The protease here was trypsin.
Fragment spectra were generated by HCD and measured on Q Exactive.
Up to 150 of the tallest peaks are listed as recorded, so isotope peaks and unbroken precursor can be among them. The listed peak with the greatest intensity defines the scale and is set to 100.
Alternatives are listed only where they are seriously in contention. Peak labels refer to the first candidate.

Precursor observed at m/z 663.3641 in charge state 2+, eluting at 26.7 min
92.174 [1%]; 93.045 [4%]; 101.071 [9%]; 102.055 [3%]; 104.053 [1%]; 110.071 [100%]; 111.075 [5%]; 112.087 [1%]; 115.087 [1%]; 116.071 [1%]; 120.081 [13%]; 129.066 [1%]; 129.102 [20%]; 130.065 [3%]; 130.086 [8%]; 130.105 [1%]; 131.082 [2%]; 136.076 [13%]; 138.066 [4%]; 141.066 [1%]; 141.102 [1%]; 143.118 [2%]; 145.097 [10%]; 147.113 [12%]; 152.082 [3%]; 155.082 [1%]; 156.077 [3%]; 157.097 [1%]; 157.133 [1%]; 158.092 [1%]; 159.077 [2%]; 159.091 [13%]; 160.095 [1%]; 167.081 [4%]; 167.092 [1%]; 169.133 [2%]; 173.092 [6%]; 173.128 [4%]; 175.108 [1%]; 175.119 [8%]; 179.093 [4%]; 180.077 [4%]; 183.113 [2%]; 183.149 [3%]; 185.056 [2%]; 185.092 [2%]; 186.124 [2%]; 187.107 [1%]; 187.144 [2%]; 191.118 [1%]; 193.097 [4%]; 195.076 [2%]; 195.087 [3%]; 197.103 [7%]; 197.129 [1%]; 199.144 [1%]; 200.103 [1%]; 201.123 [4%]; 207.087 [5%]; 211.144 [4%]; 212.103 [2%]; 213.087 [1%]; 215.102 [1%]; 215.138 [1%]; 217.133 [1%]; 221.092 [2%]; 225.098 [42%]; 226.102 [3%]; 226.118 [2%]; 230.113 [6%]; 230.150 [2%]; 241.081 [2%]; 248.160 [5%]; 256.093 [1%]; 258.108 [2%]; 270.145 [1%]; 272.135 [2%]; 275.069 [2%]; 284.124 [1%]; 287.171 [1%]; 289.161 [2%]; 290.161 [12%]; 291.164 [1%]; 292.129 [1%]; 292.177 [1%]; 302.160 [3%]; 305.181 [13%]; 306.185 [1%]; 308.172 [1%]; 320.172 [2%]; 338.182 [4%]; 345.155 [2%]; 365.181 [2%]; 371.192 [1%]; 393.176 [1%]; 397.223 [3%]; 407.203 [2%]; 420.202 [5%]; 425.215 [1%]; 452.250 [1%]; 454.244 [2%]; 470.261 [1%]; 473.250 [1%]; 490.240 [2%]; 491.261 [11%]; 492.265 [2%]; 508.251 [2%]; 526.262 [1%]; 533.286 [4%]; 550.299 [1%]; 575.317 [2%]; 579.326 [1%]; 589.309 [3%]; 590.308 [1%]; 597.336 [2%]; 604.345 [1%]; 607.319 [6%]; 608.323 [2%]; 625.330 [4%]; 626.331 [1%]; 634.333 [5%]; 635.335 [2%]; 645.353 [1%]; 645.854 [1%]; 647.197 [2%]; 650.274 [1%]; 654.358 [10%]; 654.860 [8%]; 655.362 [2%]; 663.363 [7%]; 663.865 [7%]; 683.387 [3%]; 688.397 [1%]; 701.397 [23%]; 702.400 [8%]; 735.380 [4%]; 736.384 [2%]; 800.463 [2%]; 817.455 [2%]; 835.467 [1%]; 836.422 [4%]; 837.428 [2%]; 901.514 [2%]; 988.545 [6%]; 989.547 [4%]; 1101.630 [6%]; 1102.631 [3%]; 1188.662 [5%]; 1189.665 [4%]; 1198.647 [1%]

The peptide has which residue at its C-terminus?
K = lysine.

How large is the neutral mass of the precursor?
The m/z less the proton mass (1.00728), all multiplied by 2, is 1324.714 Da.

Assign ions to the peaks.
m/z 147.113: y1 +K
m/z 248.160: y2 +T
m/z 305.181: y3 +G
m/z 491.261: y4 +W
m/z 604.345: y5 +L
m/z 701.397: y6 +P
m/z 800.463: y7 +V
m/z 901.514: y8 +T
m/z 988.545: y9 +S
m/z 1101.630: y10 +L
m/z 1188.662: y11 +S
m/z 225.098: b2 +HS
m/z 338.182: b3 +L
m/z 425.215: b4 +S
m/z 526.262: b5 +T
m/z 625.330: b6 +V
m/z 835.467: b8 +PL
m/z 129.102: y1-H2O
m/z 130.086: y1-NH3
m/z 230.150: y2-H2O
m/z 287.171: y3-H2O
m/z 473.250: y4-H2O
m/z 683.387: y6-H2O
m/z 207.087: b2-H2O
m/z 320.172: b3-H2O
m/z 407.203: b4-H2O
m/z 508.251: b5-H2O
m/z 607.319: b6-H2O
m/z 817.455: b8-H2O
m/z 197.103: a2
m/z 597.336: a6
m/z 654.358: p-H2O++
m/z 663.363: p++
m/z 131.082: int. GT-CO
m/z 141.066: int. GT-H2O
m/z 159.077: int. GT
m/z 169.133: int. VP-CO
m/z 173.128: int. SL-CO
m/z 183.113: int. SL-H2O
m/z 183.149: int. PL-CO
m/z 197.129: int. VP
m/z 201.123: int. SL
m/z 211.144: int. PL
m/z 345.155: int. WGT
m/z 397.223: int. PLW
m/z 454.244: int. PLWG
m/z 110.071: H immonium
m/z 159.091: W immonium
m/z 111.075: H immonium M+1
m/z 130.105: y1-H2O M+1
m/z 160.095: W immonium M+1
m/z 226.102: b2 M+1
m/z 306.185: y3 M+1
m/z 492.265: y4 M+1
m/z 608.323: b6-H2O M+1
m/z 626.331: b6 M+1
m/z 654.860: p-H2O++ M+1
m/z 655.362: p-H2O++ M+2
m/z 663.865: p++ M+1
m/z 702.400: y6 M+1
m/z 989.547: y9 M+1
m/z 1102.631: y10 M+1
m/z 1189.665: y11 M+1

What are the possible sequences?
HSLSTVPLWGTK (secure, 99%)